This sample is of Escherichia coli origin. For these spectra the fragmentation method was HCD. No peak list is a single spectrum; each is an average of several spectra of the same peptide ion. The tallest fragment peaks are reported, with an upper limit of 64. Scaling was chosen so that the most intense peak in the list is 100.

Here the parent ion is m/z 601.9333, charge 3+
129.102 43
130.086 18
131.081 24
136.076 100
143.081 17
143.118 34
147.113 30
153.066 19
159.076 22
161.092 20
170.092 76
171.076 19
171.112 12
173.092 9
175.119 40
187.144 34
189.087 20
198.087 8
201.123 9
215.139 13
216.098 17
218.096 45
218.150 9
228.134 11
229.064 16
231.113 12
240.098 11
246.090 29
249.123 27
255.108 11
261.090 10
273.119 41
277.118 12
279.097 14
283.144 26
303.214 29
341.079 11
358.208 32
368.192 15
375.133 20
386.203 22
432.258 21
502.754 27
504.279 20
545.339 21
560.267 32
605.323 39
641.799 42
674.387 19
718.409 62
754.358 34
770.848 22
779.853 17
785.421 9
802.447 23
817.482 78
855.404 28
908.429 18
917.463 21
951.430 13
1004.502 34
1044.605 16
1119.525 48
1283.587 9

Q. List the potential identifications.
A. NMEFYDSDQEIEKR 99%

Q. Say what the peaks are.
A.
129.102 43 unknown
130.086 18 unknown
131.081 24 unknown
136.076 100 Y immonium
143.081 17 unknown
143.118 34 unknown
147.113 30 unknown
153.066 19 unknown
159.076 22 unknown
161.092 20 unknown
170.092 76 unknown
171.076 19 unknown
171.112 12 unknown
173.092 9 unknown
175.119 40 y1
187.144 34 unknown
189.087 20 unknown
198.087 8 unknown
201.123 9 unknown
215.139 13 unknown
216.098 17 unknown
218.096 45 a2
218.150 9 unknown
228.134 11 unknown
229.064 16 b2-17
231.113 12 unknown
240.098 11 unknown
246.090 29 b2
249.123 27 unknown
255.108 11 unknown
261.090 10 unknown
273.119 41 unknown
277.118 12 unknown
279.097 14 unknown
283.144 26 unknown
303.214 29 y2
341.079 11 unknown
358.208 32 unknown
368.192 15 unknown
375.133 20 b3
386.203 22 unknown
432.258 21 y3
502.754 27 y8(2+)
504.279 20 unknown
545.339 21 y4
560.267 32 y9(2+)
605.323 39 unknown
641.799 42 y10(2+)
674.387 19 y5
718.409 62 unknown
754.358 34 unknown
770.848 22 y12-18(2+)
779.853 17 y12(2+)
785.421 9 y6-17
802.447 23 y6
817.482 78 unknown
855.404 28 unknown
908.429 18 unknown
917.463 21 y7
951.430 13 unknown
1004.502 34 y8
1044.605 16 unknown
1119.525 48 y9
1283.587 9 unknown

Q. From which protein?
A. Shikimate kinase 1 (aroK, P0A6D7), residues 29 to 42.